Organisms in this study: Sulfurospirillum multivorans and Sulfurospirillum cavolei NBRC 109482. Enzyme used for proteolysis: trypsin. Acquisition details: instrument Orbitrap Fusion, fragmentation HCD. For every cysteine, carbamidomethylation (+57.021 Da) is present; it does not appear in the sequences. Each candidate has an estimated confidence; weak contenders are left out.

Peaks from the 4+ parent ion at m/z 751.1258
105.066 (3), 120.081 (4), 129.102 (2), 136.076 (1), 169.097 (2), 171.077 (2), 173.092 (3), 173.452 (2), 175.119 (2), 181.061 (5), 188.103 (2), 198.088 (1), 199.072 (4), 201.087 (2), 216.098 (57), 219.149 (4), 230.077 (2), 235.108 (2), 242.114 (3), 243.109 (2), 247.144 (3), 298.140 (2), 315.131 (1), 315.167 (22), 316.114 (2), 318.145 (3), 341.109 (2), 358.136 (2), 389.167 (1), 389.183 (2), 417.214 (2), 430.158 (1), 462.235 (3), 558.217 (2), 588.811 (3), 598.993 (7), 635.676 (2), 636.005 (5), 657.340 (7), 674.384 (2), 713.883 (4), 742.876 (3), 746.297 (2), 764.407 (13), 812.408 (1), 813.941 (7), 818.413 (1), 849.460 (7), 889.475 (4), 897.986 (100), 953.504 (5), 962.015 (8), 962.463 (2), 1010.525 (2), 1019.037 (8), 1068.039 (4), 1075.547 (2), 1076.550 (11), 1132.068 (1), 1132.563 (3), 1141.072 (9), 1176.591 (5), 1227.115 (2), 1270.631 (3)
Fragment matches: F immonium (120.08), int PA (169.10), int TA (173.09), y_1 (175.12), a_2 (188.10), b_2-H2O (198.09), b_2-NH3 (199.07), int AE (201.09), b_2 (216.10), int VF-CO (219.15), int DN (230.08), int FS (235.11), int NQ (243.11), int VF (247.14), b_3-NH3 (298.14), int QGE (315.13), b_3 (315.17), int AED (316.11), int DNQ (358.14), int STAE (389.17), int AEDN (430.16), b_4 (462.24), y_10^2 (588.81), y_16^3 (598.99), y_11^2 (657.34), y_12^2 (713.88), y_13^2 (764.41), y_14^2 (813.94), y_22^3 (818.41), y_15^2 (849.46), y_16-NH3^2 (889.48), y_16^2 (897.99), y_17-NH3^2 (953.50), y_17^2 (962.02), y_18-NH3^2 (1010.53), y_18^2 (1019.04), y_19-NH3^2 (1068.04), y_19^2 (1076.55), y_20-H2O^2 (1132.07), y_20-NH3^2 (1132.56), y_20^2 (1141.07), y_22^2 (1227.12), y_23^2 (1270.63)
Peptide matches:
1) SQVFSTAEDNQPAVTIHALQGEREFAR (prob. 0.99)
Share of listed intensity explained: 86% | Protein: Chaperone protein DnaK (dnaK, A0AA86AMD5) | Residues: 417-443 | Organism: Sulfurospirillum multivorans | Measured neutral mass: 3000.474 Da